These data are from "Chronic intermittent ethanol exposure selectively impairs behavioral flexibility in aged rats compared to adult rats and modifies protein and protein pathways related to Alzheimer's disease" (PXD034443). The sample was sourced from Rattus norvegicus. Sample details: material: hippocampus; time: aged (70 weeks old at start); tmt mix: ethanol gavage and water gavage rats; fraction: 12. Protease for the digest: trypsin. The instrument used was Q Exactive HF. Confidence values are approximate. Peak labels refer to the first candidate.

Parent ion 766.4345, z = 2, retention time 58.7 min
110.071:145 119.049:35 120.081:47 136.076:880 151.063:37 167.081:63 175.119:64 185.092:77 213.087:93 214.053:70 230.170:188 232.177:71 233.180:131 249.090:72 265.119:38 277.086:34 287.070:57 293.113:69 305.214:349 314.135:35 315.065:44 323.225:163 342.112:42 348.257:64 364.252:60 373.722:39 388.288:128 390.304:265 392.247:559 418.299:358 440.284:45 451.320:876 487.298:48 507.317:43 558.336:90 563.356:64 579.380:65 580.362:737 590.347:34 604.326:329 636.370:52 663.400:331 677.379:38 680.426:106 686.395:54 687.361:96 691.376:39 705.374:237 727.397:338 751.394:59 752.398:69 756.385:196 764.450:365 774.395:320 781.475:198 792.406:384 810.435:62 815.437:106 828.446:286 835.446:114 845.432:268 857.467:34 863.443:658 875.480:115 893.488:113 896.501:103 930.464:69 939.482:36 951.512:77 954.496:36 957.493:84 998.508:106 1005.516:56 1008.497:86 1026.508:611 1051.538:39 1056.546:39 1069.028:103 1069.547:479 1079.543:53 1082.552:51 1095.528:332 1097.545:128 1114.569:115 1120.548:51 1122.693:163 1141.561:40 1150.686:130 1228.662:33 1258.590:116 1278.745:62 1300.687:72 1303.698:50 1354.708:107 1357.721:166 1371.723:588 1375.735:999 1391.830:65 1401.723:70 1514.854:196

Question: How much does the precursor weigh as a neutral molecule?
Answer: 1530.854 Da, the result of (m/z minus 1.00728) times 2.

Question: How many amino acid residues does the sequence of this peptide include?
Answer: Residues: 7.

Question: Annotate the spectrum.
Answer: 451.320 (y1 +K[TMTpro]), 579.380 (y2 +Q), 680.426 (y3 +T), 781.475 (y4 +T), 896.501 (y5 +D), 1114.569 (y6 +W[Dioxidation]), 418.299 (b1 +[TMTpro]-I), 636.370 (b2 +W[Dioxidation]), 751.394 (b3 +D), 663.400 (y3-NH3), 764.450 (y4-NH3), 1097.545 (y6-NH3), 390.304 (a1), 305.214 (cleaved tag)

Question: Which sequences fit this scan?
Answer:
#1 [TMTpro]-IW[Dioxidation]DTTQK[TMTpro] (prob. 90%)